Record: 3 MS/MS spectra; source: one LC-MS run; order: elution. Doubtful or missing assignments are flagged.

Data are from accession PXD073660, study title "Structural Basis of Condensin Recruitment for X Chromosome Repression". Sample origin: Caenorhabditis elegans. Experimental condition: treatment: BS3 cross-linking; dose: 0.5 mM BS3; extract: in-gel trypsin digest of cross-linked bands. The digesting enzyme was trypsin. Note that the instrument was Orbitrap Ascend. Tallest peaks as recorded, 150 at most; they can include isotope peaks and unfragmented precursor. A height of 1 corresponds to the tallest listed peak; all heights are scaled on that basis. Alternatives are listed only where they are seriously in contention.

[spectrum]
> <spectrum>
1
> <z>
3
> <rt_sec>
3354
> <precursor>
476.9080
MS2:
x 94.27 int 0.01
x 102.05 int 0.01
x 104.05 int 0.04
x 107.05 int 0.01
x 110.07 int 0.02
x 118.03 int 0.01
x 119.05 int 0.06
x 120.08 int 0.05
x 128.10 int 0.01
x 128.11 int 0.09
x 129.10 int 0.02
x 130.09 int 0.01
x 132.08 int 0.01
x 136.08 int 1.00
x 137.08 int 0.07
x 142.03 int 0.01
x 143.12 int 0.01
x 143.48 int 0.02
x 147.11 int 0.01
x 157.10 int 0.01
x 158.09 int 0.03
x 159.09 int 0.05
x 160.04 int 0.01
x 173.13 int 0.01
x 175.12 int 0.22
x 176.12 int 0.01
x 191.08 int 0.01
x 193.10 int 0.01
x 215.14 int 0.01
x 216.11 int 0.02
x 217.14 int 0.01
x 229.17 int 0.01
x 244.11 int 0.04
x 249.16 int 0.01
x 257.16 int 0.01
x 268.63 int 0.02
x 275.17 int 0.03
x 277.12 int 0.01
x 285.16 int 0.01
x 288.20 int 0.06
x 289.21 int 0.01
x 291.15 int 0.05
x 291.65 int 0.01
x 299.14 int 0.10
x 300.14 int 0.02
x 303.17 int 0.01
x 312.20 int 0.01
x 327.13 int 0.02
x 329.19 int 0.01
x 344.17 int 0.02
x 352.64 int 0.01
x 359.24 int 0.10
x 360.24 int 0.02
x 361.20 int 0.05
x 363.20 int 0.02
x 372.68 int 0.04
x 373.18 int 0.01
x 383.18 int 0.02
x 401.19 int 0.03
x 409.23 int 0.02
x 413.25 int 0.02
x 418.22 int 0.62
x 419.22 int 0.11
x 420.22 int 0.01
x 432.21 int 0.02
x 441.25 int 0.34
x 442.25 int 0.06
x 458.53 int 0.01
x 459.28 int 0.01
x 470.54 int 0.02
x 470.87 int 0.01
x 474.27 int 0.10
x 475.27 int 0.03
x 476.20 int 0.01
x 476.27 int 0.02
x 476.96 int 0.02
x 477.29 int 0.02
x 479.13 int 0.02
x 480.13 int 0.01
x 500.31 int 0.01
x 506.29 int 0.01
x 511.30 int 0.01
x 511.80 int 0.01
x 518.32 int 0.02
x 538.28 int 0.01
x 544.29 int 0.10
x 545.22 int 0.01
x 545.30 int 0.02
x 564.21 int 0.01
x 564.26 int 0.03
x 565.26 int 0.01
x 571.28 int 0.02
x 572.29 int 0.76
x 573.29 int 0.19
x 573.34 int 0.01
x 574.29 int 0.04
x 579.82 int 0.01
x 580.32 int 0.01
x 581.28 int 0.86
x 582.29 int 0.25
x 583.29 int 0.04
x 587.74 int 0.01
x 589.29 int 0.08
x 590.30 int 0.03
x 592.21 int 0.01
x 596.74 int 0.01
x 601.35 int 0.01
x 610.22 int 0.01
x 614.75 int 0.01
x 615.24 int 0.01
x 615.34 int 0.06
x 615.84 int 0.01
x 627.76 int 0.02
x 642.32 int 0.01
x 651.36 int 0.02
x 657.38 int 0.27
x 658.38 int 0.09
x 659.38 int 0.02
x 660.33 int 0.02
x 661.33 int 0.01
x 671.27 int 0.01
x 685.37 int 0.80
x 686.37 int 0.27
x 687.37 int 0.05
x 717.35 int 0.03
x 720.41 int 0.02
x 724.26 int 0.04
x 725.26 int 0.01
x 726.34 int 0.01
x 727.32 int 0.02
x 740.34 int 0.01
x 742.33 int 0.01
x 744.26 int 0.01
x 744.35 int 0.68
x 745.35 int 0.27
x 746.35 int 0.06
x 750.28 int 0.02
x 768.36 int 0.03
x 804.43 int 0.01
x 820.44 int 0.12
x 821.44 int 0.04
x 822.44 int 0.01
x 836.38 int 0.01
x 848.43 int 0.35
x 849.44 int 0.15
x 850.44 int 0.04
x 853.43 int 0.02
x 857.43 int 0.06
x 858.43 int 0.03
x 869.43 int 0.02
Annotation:
175.12  y1 +R
361.20  y2 +W
418.22  y3 +G
581.28  y4 +Y
291.15  y4 2+
744.35  y5 +Y
372.68  y5 2+
857.43  y6 +I
373.18  y8 3+ +EM
312.20  b2 +[Acetyl]-RL
441.25  b3 +E
572.29  b4 +M
685.37  b5 +I
848.43  b6 +Y
158.09  y1-NH3
344.17  y2-NH3
401.19  y3-NH3
564.26  y4-NH3
727.32  y5-NH3
413.25  a3
544.29  a4
657.38  a5
820.44  a6
216.11  int GW-CO
244.11  int GW
299.14  int YY-CO
327.13  int YY
102.05  E immonium
104.05  M immonium
136.08  Y immonium
159.09  W immonium
137.08  Y immonium 13C
176.12  y1 13C
291.65  y4 2+ 13C
300.14  int YY-CO 13C
419.22  y3 13C
420.22  y3 13C2
442.25  b3 13C
545.30  a4 13C
565.26  y4-NH3 13C
573.29  b4 13C
582.29  y4 13C
583.29  y4 13C2
658.38  a5 13C
659.38  a5 13C2
686.37  b5 13C
687.37  b5 13C2
745.35  y5 13C
746.35  y5 13C2
821.44  a6 13C
822.44  a6 13C2
849.44  b6 13C
850.44  b6 13C2
858.43  y6 13C
Match: [Acetyl]-RLEMIYYGWR (0.70) or something else (0.30)
Measured neutral mass: 1427.702 Da

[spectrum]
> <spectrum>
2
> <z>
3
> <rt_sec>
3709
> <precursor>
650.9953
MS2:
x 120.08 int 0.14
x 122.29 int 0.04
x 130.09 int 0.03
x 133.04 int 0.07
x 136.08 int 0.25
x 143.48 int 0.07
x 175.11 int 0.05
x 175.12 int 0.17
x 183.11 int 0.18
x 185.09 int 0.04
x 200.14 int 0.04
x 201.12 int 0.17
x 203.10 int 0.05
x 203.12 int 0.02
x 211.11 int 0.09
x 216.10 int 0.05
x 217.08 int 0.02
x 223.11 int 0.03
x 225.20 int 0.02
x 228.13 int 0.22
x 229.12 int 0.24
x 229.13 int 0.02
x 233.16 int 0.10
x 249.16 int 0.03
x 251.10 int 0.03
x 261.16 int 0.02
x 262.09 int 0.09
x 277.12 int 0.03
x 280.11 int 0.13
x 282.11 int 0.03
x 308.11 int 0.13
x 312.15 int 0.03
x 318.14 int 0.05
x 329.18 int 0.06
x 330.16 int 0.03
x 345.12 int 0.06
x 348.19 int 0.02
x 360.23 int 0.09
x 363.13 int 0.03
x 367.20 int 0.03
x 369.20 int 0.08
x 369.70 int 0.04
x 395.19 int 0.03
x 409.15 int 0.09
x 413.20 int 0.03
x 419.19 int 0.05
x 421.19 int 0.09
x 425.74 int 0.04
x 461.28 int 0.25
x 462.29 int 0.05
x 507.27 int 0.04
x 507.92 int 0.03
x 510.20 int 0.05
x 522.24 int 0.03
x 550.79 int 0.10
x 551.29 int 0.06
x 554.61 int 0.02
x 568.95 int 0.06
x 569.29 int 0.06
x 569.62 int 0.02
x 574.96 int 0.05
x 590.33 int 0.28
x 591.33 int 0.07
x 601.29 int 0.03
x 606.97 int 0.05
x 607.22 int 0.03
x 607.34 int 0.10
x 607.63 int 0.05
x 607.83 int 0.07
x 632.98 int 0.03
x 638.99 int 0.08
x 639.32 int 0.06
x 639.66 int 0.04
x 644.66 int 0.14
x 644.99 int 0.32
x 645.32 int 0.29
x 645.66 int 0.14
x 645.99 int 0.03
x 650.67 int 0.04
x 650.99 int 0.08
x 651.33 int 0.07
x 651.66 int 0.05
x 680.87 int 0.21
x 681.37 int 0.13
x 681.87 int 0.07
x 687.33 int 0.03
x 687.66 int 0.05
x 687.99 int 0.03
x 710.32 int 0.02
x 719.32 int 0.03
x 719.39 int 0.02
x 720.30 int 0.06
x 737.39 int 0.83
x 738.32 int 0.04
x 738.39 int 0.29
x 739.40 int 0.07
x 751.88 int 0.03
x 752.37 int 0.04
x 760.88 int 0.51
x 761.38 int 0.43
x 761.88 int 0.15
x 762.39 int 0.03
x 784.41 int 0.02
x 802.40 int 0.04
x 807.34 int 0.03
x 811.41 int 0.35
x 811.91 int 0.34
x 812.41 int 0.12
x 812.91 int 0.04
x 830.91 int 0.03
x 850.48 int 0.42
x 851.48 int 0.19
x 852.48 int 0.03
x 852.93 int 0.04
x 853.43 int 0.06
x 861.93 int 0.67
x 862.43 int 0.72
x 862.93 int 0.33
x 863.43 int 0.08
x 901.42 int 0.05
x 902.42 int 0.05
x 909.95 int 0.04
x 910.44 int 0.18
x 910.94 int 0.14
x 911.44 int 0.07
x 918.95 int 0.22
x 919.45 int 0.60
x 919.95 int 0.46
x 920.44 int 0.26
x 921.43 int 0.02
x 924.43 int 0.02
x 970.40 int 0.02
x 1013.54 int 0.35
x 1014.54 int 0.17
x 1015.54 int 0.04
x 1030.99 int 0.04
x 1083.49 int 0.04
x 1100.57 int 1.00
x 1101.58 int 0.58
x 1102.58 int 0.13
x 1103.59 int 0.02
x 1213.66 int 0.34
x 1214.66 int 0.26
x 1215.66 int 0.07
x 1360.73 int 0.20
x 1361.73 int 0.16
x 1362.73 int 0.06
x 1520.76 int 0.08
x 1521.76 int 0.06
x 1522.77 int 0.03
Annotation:
175.12  y1 +R
360.23  y3 +GK
461.28  y4 +T
590.33  y5 +E
737.39  y6 +F
369.20  y6 2+
850.48  y7 +I
425.74  y7 2+
1013.54  y8 +Y
507.27  y8 2+
1100.57  y9 +S
550.79  y9 2+
1213.66  y10 +I
1360.73  y11 +F
680.87  y11 2+
1520.76  y12 +C[Carbamidomethyl]
760.88  y12 2+
811.41  y13 2+ +T
861.93  y14 2+ +T
574.96  y14 3+
919.45  y15 2+ +N[Deamidated]
229.12  b2 +IN[Deamidated]
330.16  b3 +T
738.32  b6 +TC[Carbamidomethyl]F
719.39  y6-H2O
751.88  y12-H2O 2+
752.37  y12-NH3 2+
802.40  y13-H2O 2+
852.93  y14-H2O 2+
910.44  y15-H2O 2+
211.11  b2-H2O
312.15  b3-H2O
413.20  b4-H2O
720.30  b6-H2O
1083.49  b9-H2O
201.12  a2
710.32  a6
644.99  parent-H2O 3+
650.99  parent 3+
175.11  int TT-CO
185.09  int TT-H2O
203.10  int TT
217.08  int N[Deamidated]T
223.11  int SY-CO
233.16  int FI-CO
251.10  int SY
261.16  int FI
262.09  int TC[Carbamidomethyl]
277.12  int FE
280.11  int C[Carbamidomethyl]F-CO
308.11  int C[Carbamidomethyl]F
345.12  int TTC[Carbamidomethyl]-H2O
348.19  int FIS
363.13  int TTC[Carbamidomethyl]
409.15  int TC[Carbamidomethyl]F
421.19  int C[Carbamidomethyl]FI
510.20  int TTC[Carbamidomethyl]F
522.24  int TC[Carbamidomethyl]FI
120.08  F immonium
133.04  C(cam) immonium
136.08  Y immonium
369.70  y6 2+ 13C
462.29  y4 13C
551.29  y9 2+ 13C
591.33  y5 13C
645.32  parent-H2O 3+ 13C
645.66  parent-H2O 3+ 13C2
645.99  parent-H2O 3+ 13C3
651.33  parent 3+ 13C
651.66  parent 3+ 13C2
681.37  y11 2+ 13C
681.87  y11 2+ 13C2
738.39  y6 13C
739.40  y6 13C2
761.38  y12 2+ 13C
761.88  y12 2+ 13C2
762.39  y12 2+ 13C3
811.91  y13 2+ 13C
812.41  y13 2+ 13C2
812.91  y13 2+ 13C3
851.48  y7 13C
852.48  y7 13C2
853.43  y14-H2O 2+ 13C
862.43  y14 2+ 13C
862.93  y14 2+ 13C2
863.43  y14 2+ 13C3
910.94  y15-H2O 2+ 13C
911.44  y15-H2O 2+ 13C2
919.95  y15 2+ 13C
920.44  y15 2+ 13C2
1014.54  y8 13C
1015.54  y8 13C2
1101.58  y9 13C
1102.58  y9 13C2
1103.59  y9 13C3
1214.66  y10 13C
1215.66  y10 13C2
1361.73  y11 13C
1362.73  y11 13C2
1521.76  y12 13C
1522.77  y12 13C2
Match: IN[Deamidated]TTC[Carbamidomethyl]FISYIFETGKR (0.85) or INTTC[Carbamidomethyl]FISYIFETGKR with an M+1 precursor (0.10)
Deamidation and a 13C precursor both add about 1 Da.
Monoisotopic mass: 1949.9557 Da
Precursor mass error: +4.3 ppm
Explained intensity: 86%
Measured neutral mass: 1949.964 Da

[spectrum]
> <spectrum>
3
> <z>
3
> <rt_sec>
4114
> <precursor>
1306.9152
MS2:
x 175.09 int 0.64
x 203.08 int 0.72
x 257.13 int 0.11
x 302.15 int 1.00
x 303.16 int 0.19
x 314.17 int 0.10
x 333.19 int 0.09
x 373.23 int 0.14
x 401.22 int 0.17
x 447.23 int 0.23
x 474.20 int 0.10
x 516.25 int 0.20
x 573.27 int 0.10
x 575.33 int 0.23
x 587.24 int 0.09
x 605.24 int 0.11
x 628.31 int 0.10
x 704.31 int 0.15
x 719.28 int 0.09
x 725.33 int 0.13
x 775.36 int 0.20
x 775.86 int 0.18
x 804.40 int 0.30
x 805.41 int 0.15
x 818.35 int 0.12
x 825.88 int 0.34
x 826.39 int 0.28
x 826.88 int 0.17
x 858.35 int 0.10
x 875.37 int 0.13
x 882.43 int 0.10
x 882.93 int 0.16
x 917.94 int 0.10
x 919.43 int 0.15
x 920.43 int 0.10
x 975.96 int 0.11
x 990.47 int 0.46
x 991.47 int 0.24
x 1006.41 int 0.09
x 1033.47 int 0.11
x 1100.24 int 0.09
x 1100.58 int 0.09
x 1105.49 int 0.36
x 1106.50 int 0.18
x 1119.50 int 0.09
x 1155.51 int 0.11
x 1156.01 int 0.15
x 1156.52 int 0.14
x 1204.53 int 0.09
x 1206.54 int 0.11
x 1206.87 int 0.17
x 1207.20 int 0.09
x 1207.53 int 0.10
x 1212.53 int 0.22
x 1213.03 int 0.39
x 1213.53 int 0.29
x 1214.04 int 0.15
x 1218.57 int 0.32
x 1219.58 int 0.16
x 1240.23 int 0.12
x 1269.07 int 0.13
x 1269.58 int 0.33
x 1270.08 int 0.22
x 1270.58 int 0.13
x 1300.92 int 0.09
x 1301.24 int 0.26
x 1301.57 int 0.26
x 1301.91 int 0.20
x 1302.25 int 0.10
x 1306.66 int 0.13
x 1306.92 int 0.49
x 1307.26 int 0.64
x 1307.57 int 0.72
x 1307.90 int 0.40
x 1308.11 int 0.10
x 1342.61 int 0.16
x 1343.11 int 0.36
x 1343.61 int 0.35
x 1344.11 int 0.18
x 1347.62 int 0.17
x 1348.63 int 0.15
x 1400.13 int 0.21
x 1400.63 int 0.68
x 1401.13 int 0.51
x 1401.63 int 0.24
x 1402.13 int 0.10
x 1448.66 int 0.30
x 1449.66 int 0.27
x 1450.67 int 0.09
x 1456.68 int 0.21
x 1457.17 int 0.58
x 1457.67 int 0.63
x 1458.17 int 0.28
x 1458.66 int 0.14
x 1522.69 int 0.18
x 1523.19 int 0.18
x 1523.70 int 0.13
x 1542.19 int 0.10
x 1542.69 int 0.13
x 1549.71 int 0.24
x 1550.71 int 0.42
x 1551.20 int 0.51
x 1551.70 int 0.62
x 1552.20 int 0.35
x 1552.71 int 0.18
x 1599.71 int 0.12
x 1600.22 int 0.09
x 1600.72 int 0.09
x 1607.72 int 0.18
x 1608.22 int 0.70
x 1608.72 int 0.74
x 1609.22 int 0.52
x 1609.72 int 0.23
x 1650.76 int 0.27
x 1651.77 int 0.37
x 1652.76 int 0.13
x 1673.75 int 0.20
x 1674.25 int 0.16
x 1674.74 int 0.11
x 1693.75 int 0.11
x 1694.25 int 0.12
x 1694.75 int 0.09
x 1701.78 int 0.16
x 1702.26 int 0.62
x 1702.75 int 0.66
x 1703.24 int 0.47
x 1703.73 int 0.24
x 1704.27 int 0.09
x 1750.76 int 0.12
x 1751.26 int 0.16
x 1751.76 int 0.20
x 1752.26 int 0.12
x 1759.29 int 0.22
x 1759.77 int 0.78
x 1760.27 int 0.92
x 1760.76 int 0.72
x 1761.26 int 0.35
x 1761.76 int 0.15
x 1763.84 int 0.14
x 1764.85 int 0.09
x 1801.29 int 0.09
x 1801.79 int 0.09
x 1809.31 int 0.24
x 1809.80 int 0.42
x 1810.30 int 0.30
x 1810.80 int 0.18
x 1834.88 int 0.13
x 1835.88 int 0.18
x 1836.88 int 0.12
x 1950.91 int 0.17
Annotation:
333.19  y2 +WK
447.23  y3 +N
575.33  y4 +K
804.40  y6 +ND
919.43  y7 +D
990.47  y8 +A
1105.49  y9 +D
1218.57  y10 +L
1347.62  y11 +E
1448.66  y12 +T
1549.71  y13 +T
775.36  y13 2+
1650.76  y14 +T
825.88  y14 2+
1763.84  y15 +L
882.43  y15 2+
1834.88  y16 +A
917.94  y16 2+
1155.51  y20 2+
1212.53  y21 2+ +N
1269.07  y22 2+ +L
1342.61  y23 2+ +F
1400.13  y24 2+ +D
1456.68  y25 2+ +L
1550.71  y27 2+ +GM
1607.72  y28 2+ +N
203.08  b2 +MA
302.15  b3 +V
401.22  b4 +V
516.25  b5 +D
573.27  b6 +G
704.31  b7 +M
818.35  b8 +N
875.37  b9 +G
1006.41  b10 +M
1119.50  b11 +L
1542.19  y27-NH3 2+
1750.76  y31-NH3 2+
858.35  b9-NH3
175.09  a2
373.23  a4
1300.92  parent-NH3 3+
314.17  int VVD
303.16  b3 13C
775.86  y13 2+ 13C
805.41  y6 13C
826.39  y14 2+ 13C
826.88  y14 2+ 13C2
882.93  y15 2+ 13C
920.43  y7 13C
991.47  y8 13C
1106.50  y9 13C
1156.01  y20 2+ 13C
1156.52  y20 2+ 13C2
1213.03  y21 2+ 13C
1213.53  y21 2+ 13C2
1214.04  y21 2+ 13C3
1219.58  y10 13C
1269.58  y22 2+ 13C
1270.08  y22 2+ 13C2
1270.58  y22 2+ 13C3
1301.24  parent-NH3 3+ 13C
1301.57  parent-NH3 3+ 13C2
1301.91  parent-NH3 3+ 13C3
1343.11  y23 2+ 13C
1343.61  y23 2+ 13C2
1344.11  y23 2+ 13C3
1348.63  y11 13C
1400.63  y24 2+ 13C
1401.13  y24 2+ 13C2
1401.63  y24 2+ 13C3
1449.66  y12 13C
1450.67  y12 13C2
1457.17  y25 2+ 13C
1457.67  y25 2+ 13C2
1458.17  y25 2+ 13C3
1542.69  y27-NH3 2+ 13C
1551.20  y27 2+ 13C
1551.70  y27 2+ 13C2
1552.20  y27 2+ 13C3
1608.22  y28 2+ 13C
1608.72  y28 2+ 13C2
1609.22  y28 2+ 13C3
1651.77  y14 13C
1652.76  y14 13C2
1751.26  y31-NH3 2+ 13C
1751.76  y31-NH3 2+ 13C2
1752.26  y31-NH3 2+ 13C3
1764.85  y15 13C
1835.88  y16 13C
1836.88  y16 13C2
Match: MAVVDGMNGMLDFLNNMDDALTTTELDADNDKNWK with an M+1 precursor (0.85) or MAVVDGMNGMLDFLN[Deamidated]NMDDALTTTELDADNDKNWK (0.10)
Deamidation and a 13C precursor both add about 1 Da.
Monoisotopic mass: 3916.7264 Da
Explained intensity: 63%
Measured neutral mass: 3917.724 Da (M+1 peak)